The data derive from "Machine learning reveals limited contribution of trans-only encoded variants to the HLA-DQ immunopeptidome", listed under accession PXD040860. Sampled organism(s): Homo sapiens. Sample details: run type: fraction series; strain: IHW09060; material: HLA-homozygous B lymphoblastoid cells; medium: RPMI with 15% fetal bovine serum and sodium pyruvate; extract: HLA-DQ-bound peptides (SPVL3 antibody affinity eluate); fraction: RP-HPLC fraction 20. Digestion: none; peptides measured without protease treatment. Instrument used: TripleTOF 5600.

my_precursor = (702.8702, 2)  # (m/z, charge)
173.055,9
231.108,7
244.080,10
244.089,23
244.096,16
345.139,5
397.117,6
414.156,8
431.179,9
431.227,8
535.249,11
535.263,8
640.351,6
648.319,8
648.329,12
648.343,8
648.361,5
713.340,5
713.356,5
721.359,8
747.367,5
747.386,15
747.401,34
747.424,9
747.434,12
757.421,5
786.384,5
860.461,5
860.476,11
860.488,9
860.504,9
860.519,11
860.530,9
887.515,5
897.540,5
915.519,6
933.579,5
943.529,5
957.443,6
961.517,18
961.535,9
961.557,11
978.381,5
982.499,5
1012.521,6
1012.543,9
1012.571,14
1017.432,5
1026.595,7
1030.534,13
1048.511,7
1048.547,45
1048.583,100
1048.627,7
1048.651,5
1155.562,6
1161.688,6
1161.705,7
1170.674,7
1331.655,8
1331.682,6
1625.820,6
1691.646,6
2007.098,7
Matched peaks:
mz,ion
535.249,y5
648.329,y6
747.401,y7
860.488,y8
961.535,y9
1048.547,y10
1161.688,y11
173.055,b2
244.096,b3
757.421,b8
1026.595,b10
1170.674,b12
943.529,y9-H2O
1030.534,y10-H2O
640.351,b7-H2O
Call: DGAISTIVLRGSTD
Match probability: 99%
Calculated mass: 1403.7256 Da; Share of listed intensity explained: 29%; Cleavages seen: 10 of 13; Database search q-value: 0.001; From protein: T-complex protein 1 subunit theta (CCT8, P50990); Location: 369-382; Neutral mass: 1403.726 Da